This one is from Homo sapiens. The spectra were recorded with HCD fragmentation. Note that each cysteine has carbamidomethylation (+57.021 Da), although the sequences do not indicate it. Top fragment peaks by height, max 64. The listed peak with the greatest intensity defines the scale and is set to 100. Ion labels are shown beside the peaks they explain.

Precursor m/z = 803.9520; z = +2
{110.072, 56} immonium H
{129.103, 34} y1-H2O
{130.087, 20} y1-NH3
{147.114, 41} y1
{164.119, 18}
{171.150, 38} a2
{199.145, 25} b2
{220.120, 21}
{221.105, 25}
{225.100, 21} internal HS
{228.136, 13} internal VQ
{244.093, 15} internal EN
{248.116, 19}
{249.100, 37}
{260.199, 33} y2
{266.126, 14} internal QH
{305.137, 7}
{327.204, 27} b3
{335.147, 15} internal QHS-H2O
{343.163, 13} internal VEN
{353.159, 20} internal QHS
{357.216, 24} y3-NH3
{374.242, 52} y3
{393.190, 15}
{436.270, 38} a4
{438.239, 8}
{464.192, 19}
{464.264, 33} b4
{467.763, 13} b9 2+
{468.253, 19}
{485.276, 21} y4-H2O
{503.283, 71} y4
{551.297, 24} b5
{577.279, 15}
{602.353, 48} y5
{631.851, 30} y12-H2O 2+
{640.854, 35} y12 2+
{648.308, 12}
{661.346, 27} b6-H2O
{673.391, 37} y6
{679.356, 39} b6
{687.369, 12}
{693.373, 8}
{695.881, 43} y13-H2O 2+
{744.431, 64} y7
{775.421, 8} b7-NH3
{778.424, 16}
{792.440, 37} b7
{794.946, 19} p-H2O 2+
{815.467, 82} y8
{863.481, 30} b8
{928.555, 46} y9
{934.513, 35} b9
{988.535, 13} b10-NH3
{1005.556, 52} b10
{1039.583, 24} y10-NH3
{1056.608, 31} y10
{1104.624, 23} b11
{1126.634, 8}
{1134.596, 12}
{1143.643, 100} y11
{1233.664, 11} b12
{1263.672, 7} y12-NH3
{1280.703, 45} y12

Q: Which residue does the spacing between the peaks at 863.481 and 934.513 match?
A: It works out to 71.032, which fits alanine (A) (residue mass 71.037).

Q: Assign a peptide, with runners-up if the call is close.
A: VVQHSQLAAAVENLK (prob. 0.99)

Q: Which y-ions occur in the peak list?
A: y1, y2, y3, y4, y5, y6, y7, y8, y9, y10, y11 and y12.

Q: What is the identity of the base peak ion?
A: Ion: y11. m/z: 1143.643. Corresponds to the last 11 residues (SQLAAAVENLK), charge 1+.

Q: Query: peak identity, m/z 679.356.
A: The signal at m/z 679.356 corresponds to b6, namely the first 6 residues (VVQHSQ), charge 1+.